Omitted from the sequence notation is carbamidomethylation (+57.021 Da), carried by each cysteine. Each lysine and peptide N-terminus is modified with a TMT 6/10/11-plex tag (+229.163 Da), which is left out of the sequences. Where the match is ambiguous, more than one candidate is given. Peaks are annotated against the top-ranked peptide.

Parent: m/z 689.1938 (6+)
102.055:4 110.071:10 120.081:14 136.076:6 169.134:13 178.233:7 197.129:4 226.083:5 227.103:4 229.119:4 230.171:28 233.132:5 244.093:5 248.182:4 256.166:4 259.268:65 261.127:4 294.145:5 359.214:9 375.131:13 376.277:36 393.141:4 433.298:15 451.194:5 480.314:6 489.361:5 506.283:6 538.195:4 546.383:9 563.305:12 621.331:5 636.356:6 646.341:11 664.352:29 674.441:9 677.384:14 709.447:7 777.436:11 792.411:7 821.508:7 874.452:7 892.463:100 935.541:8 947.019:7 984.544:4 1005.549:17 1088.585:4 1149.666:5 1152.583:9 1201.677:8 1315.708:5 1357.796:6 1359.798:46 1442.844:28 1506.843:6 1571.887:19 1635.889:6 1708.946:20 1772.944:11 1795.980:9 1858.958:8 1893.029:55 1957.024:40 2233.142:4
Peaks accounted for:
376.277,y1 +K
677.384,y3 +WD
792.411,y4 +D
1149.666,y5 +K
1359.798,y7 +PL
1506.843,y8 +M(+15.99)
1635.889,y9 +E
1772.944,y10 +H
1957.024,y12 +PS
359.214,b1 +E
506.283,b2 +F
563.305,b3 +G
664.352,b4 +T
777.436,b5 +L
892.463,b6 +D
1005.549,b7 +I
1152.583,b8 +M(+15.99)
1442.844,y8-CH4SO
1571.887,y9-CH4SO
1708.946,y10-CH4SO
1795.980,y11-CH4SO
1893.029,y12-CH4SO
646.341,b4-H2O
874.452,b6-H2O
1088.585,b8-CH4SO
1201.677,b9-CH4SO
1315.708,b10-CH4SO
636.356,a4
169.134,internal PV-CO
197.129,internal PV
226.083,internal EN-H2O
229.119,internal LD
233.132,internal IM(+15.99)-CO
244.093,internal EN
261.127,internal IM(+15.99)
451.194,internal PSHE
984.544,internal PLKDWD
102.055,Imm-E
110.071,Imm-H
120.081,Imm-F
230.171,whole tag
Peptide candidates:
1. EFGTLDIM(+15.99)INNAGLENPVPSHEM(+15.99)PLKDWDK, 0.99
Modified residues: oxidation on M8 and oxidation on M23
Formula: C175[13C]12H292N41[15N]3O56S2
Error: +2.0 ppm
Intensity explained: 75%
Cleavages seen: 17 of 29
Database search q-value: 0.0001
Neutral mass: 4129.119 Da
Residues the ladder does not order: I9-V18, P19-S20, P24-L25, W28-D29

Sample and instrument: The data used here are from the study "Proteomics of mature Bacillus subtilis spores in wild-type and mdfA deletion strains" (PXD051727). Sample origin: Bacillus subtilis PY79. Conditions of this sample: strain: PY79; material: mature spores; extract: high pH reversed-phase peptide fraction; fraction: 4. Digestion protease: trypsin. Acquisition was done on Orbitrap Fusion.